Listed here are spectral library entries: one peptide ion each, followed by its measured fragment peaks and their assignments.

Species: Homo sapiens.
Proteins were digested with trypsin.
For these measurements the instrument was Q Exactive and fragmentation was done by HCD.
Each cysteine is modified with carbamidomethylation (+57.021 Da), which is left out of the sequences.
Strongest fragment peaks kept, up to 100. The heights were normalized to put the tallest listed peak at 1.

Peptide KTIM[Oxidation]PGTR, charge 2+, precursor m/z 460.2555
101.108,0.06(a1) 102.055,0.03 110.071,0.22 112.087,0.02(imm R-NH3) 129.102,1.00 130.086,0.07
136.076,0.03 147.113,0.08 151.086,0.04 158.092,0.03(y1-NH3) 161.071,0.04 167.118,0.02
170.060,0.06 175.119,0.18(y1) 179.081,0.03 180.102,0.04 185.128,0.05 186.123,0.03
187.144,0.05 195.113,0.03 197.128,0.02 197.165,0.03 199.108,0.11 212.139,0.05(b2-H2O)
213.123,0.05(b2-NH3) 215.139,0.02 227.102,0.05 229.129,0.02 230.150,0.08(b2) 240.134,0.02
246.156,0.35 251.066,0.07 253.093,0.06 257.160,0.02 258.145,0.03 261.127,0.03
281.197,0.02 282.635,0.04 289.161,0.02 294.166,0.02(b5++) 299.207,0.03 301.130,0.02
303.213,0.02 307.213,0.02 312.177,0.10 315.238,0.03(a3) 337.677,0.03 343.234,0.02(b3)
345.224,0.03 345.684,0.02(y6++) 346.682,0.13 362.174,0.02(internal TIM[Oxidation]) 363.644,0.02 364.164,0.02
372.165,0.03 395.683,0.06 402.197,0.04 411.203,0.02 413.214,0.10(y4-NH3) 416.197,0.02
418.684,0.02 419.180,0.03 419.250,0.09 419.743,0.09 426.270,0.14(b4-CH4SO) 427.691,0.04
428.225,0.02 428.255,0.28(parent-CH4SO++) 430.240,0.62(y4) 440.272,0.24 442.736,0.04 450.725,0.03
451.251,0.08(parent-H2O++) 451.742,0.12(parent-NH3++) 479.187,0.06 483.235,0.02 496.248,0.02 500.261,0.04
508.256,0.03 513.277,0.22(y5-CH4SO) 555.299,0.08 564.264,0.04 577.275,0.25(y5) 583.330,0.02
625.306,0.02 626.361,0.44(y6-CH4SO) 683.381,0.03 690.359,0.40(y6) 692.356,0.11 693.368,0.04
709.398,0.10 727.408,0.76(y7-CH4SO) 737.392,0.07 764.359,0.03 765.362,0.03 773.398,0.08(y7-H2O)
774.414,0.02 791.406,0.51(y7) 801.390,0.06 821.399,0.05
Estimated confidence: 99%

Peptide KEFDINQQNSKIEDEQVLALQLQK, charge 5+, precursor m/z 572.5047
101.071,0.38(imm Q) 102.055,0.25(imm E) 115.087,0.19 120.081,0.55(imm F) 129.066,0.11 129.102,0.33(y1-H2O)
130.086,0.09(y1-NH3) 133.043,0.05 136.075,0.05 143.082,0.09 147.113,0.15(y1) 157.133,0.12(internal LA-CO)
175.119,0.06 176.107,0.05 185.128,0.12(internal LA) 185.165,0.05 197.128,0.06 203.103,0.07
215.139,0.07(internal IE-CO) 217.081,0.04(internal ED-CO) 221.128,0.08 225.123,0.07(internal IE-H2O) 226.082,0.05 228.134,0.13(internal IN)
231.097,0.07 231.112,0.04 240.098,0.07 240.134,0.13(b2-H2O) 242.150,0.19(internal LQ) 243.109,0.05(internal NQ)
243.133,0.06(internal IE) 244.166,0.10 245.077,0.14(internal ED) 249.124,0.06 257.161,0.08(y2-H2O) 258.145,0.19(b2)
275.171,0.14(y2) 313.187,0.16(internal ALQ) 315.202,0.05(y5++) 373.134,0.09(internal DEQ) 374.187,0.05(b6++) 388.255,0.23(y3)
405.213,0.10(b3) 426.270,0.11(internal LALQ) 438.215,0.06(b7++) 474.234,0.05 498.303,0.07(y4-H2O) 499.285,0.15(y4-NH3)
502.230,0.07(b4-H2O) 516.313,0.24(y4) 520.240,0.57(b4) 528.241,0.05 550.285,0.06 550.951,0.06
589.272,0.05 589.605,0.07 605.328,0.05(a5) 615.309,0.06(b5-H2O) 623.828,0.05 626.619,0.10
629.397,0.45(y5) 633.324,0.37(b5) 659.346,0.06 666.305,0.09 683.408,0.08(y6-NH3) 700.434,1.00(y6)
714.863,0.06(b12-NH3++) 723.372,0.05(b12++) 723.875,0.07(b12++ isotope) 730.341,0.07(b6-NH3) 747.364,0.10(b6) 779.378,0.06(b13-NH3++)
787.896,0.07(b13++) 803.397,0.06 803.894,0.07 805.435,0.08 813.518,0.54(y7) 816.372,0.06
828.879,0.05 836.895,0.11(b14-NH3++) 845.408,0.17(b14++) 874.890,0.05 875.425,0.08(b7) 883.409,0.08
883.906,0.21 901.410,0.08(b15-NH3++) 909.925,0.13(b15++) 912.586,0.10(y8) 918.436,0.06 918.524,0.18
927.414,0.05 944.432,0.13 947.927,0.04 948.426,0.10 956.934,0.05 965.444,0.10(b16-NH3++)
973.958,0.17(b16++) 1003.484,0.06(b8) 1014.980,0.06(b17-NH3++) 1072.489,0.06
Estimated confidence: 99%

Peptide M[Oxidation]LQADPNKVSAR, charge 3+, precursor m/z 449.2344
101.071,0.10(imm Q) 110.071,0.10 115.087,0.04 120.081,0.02 124.112,0.06 129.102,0.26
130.032,0.02 131.118,0.02 136.075,0.06 141.102,0.07 148.042,0.02 155.081,0.02
157.133,0.06 158.092,0.04(y1-NH3) 167.081,0.02 169.133,0.29 172.108,0.04(internal QA-CO) 175.119,0.16(y1)
182.092,0.02 183.076,0.04 184.108,0.05(internal PN-CO) 187.071,0.02(internal AD) 195.076,0.02 197.128,0.04(b2-CH4SO)
200.103,0.04(internal QA) 209.225,0.03 212.103,0.18(internal PN) 226.119,0.07 229.130,0.02(y2-NH3) 233.131,0.48(a2)
234.147,0.02 242.149,0.04(internal LQ) 243.145,0.02(internal NK) 246.156,0.05(y2) 252.133,0.04 253.093,0.05
261.126,0.08(b2) 270.143,0.01 272.166,0.02(y5-NH3++) 278.151,0.02 280.129,0.02 280.679,0.05(y5++)
285.671,0.01 297.119,0.07 298.102,0.08 303.882,0.02 315.129,0.09(internal QAD) 316.160,0.02(y3-NH3)
323.170,0.18 325.113,0.02 325.186,0.08(b3-CH4SO) 327.677,0.02 333.187,0.52(y3) 337.700,0.08(y6++)
340.197,0.07(internal PNK) 342.693,0.04 348.166,0.02 368.707,0.02 377.222,0.03(y7-H2O++) 377.713,0.23(y7-NH3++)
380.683,0.02 386.226,1.00(y7++) 389.184,0.11(b3) 403.550,0.02 417.211,0.02 422.222,0.02
427.901,0.04(parent-CH4SO+++) 432.256,0.67(y4) 438.197,0.27 439.265,0.05(internal PNKV) 442.240,0.02 443.741,0.06(y8++)
479.258,0.11(y9++) 494.224,0.04 511.250,0.21(b5-CH4SO) 525.769,0.02 526.266,0.02 532.288,0.05
534.282,0.18(y10-H2O++) 534.776,0.34(y10-NH3++) 543.288,0.07(y10++) 548.280,0.01 558.222,0.04(b5-NH3) 560.350,0.33(y5)
575.248,0.05(b5) 596.309,0.02 599.829,0.05(y11++) 604.822,0.07 645.370,0.05 657.367,0.05(y6-NH3)
674.392,0.26(y6) 685.362,0.10 712.349,0.04 718.348,0.02 754.420,0.02(y7-NH3) 760.396,0.05
771.445,0.37(y7) 886.471,0.08(y8) 957.505,0.08(y9) 967.491,0.05
Estimated confidence: 99%

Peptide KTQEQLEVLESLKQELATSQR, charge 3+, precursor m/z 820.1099
101.071,0.29(imm Q) 101.108,0.04(a1) 102.055,0.14(imm E) 110.072,0.08 119.082,0.09 120.081,0.24
129.066,0.07 129.102,1.00 130.086,0.06 136.076,0.09 142.123,0.08 143.118,0.04
147.113,0.10 152.107,0.04 157.134,0.04(internal LA-CO) 169.133,0.08 173.129,0.15(internal SL-CO) 175.119,0.11(y1)
185.128,0.06(internal LA) 187.108,0.04 187.144,0.41 195.077,0.06 197.129,0.09 199.071,0.06(internal ES-H2O)
201.124,0.11(internal SL) 212.103,0.05(internal TQ-H2O) 212.140,0.05(b2-H2O) 213.087,0.05 215.139,0.17(internal LE-CO) 217.082,0.04(internal ES)
226.118,0.06 229.118,0.04(internal EV) 230.114,0.16(internal TQ) 240.098,0.09(internal QE-H2O) 240.134,0.07 242.150,0.11(internal QL)
242.186,0.05(internal LK) 243.134,0.10(internal LE) 245.077,0.04 258.109,0.10(internal QE) 263.070,0.06 272.172,0.05
275.208,0.05 312.155,0.08 325.187,0.05 385.256,0.04 390.209,0.06(y3) 403.267,0.04
478.757,0.04(b8++) 491.257,0.10(y4) 516.350,0.06 530.790,0.12(y9++) 562.294,0.19(y5) 630.848,0.05(y11++)
644.409,0.07 675.378,0.20(y6) 751.912,0.07(y13++) 757.494,0.11 801.445,0.05(y14++) 804.420,0.29(y7)
814.106,0.08(parent-H2O+++) 814.436,0.18(parent-NH3+++) 827.954,0.06(b14++) 828.529,0.18 857.435,0.14(b7) 865.965,0.09(y15++)
882.482,0.06 892.473,0.04(b15++) 914.473,0.04(y8-H2O) 915.451,0.09(y8-NH3) 922.516,0.07(y16++) 932.478,0.62(y8)
933.932,0.17 941.613,0.16 956.505,0.20(b8) 978.024,0.05(y17-NH3++) 986.537,0.06(y17++) 987.040,0.08(y17++ isotope)
1051.060,0.09(y18++) 1060.573,0.29(y9) 1069.588,0.10(b9) 1085.458,0.08 1098.550,0.07 1106.582,0.06(y19-NH3++)
1113.493,0.04 1115.093,0.11(y19++) 1122.003,0.05 1156.609,0.05 1165.611,0.16(y20++) 1173.663,0.06(y10)
1198.628,0.07(b10) 1245.617,0.07 1260.690,0.14(y11) 1267.657,0.06(b11-H2O) 1285.664,0.07(b11) 1380.733,0.05(b12-H2O)
1389.729,0.10(y12) 1392.691,0.04 1398.751,0.07(b12) 1502.813,0.07(y13)
Estimated confidence: 99%

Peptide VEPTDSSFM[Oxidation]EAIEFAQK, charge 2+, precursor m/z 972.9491
101.071,0.09(imm Q) 102.055,0.09(imm E) 110.071,0.08 119.081,0.09 120.081,0.24(imm F) 129.102,0.41(y1-H2O)
130.086,0.15(y1-NH3) 136.075,0.07 147.113,0.25(y1) 171.113,0.30(internal PT-CO) 173.128,0.07 175.118,0.06
187.108,0.11 199.107,0.35(internal PT) 200.103,0.07(internal AQ) 201.123,0.54(a2) 215.102,0.06 217.081,0.09(internal TD)
229.118,0.32(b2) 235.074,0.07 239.149,0.03 240.133,0.08 244.165,0.07 257.160,0.12(y2-H2O)
258.145,0.29(y2-NH3) 262.084,0.09 263.069,0.08 270.145,0.13 275.171,0.24(y2) 277.085,0.03(internal M[Oxidation]E)
286.138,0.06 296.124,0.24(internal PTD-H2O) 298.140,0.10 303.880,0.12 314.134,0.61(internal PTD) 316.149,0.06
346.208,0.42(y3) 348.121,0.04(internal M[Oxidation]EA) 361.152,0.03 383.154,0.10 397.208,0.03 401.166,0.25(internal PTDS)
425.166,0.07 435.149,0.03 447.200,0.07 452.175,0.06 470.186,0.13 488.197,0.10(internal PTDSS)
493.276,0.57(y4) 604.304,0.04(y5-H2O) 607.270,0.07 617.252,0.08 622.319,0.60(y5) 627.355,0.06
635.265,0.07(internal PTDSSF) 735.402,0.34(y6) 755.450,0.08 782.304,0.03 806.439,0.33(y7) 818.383,0.03
826.893,0.26(y15-CH4SO++) 840.876,0.03 841.381,0.06 849.886,0.17(y15-H2O++) 850.385,0.20(y15-NH3++) 858.890,0.80(y15++)
859.392,1.00(y15++ isotope) 863.394,0.03 911.339,0.13 917.463,0.07(y8-H2O) 935.481,0.35(y8) 982.380,0.19
1018.520,0.20(y9-CH4SO) 1064.497,0.08(y9-H2O) 1082.518,0.31(y9) 1095.459,0.13 1101.548,0.12 1165.591,0.21(y10-CH4SO)
1206.495,0.04 1224.511,0.15 1229.585,0.28(y10) 1252.623,0.15(y11-CH4SO) 1285.618,0.03 1301.654,0.03
1316.620,0.18(y11) 1339.651,0.13(y12-CH4SO) 1371.575,0.07 1403.648,0.27(y12) 1442.599,0.03 1443.602,0.03
1454.676,0.15(y13-CH4SO) 1456.688,0.05 1464.717,0.03 1518.669,0.26(y13) 1555.719,0.07(y14-CH4SO) 1556.727,0.08(y14-CH4SO isotope)
1619.732,0.10(y14) 1652.771,0.09(y15-CH4SO) 1716.797,0.11 1717.773,0.12
Estimated confidence: 99%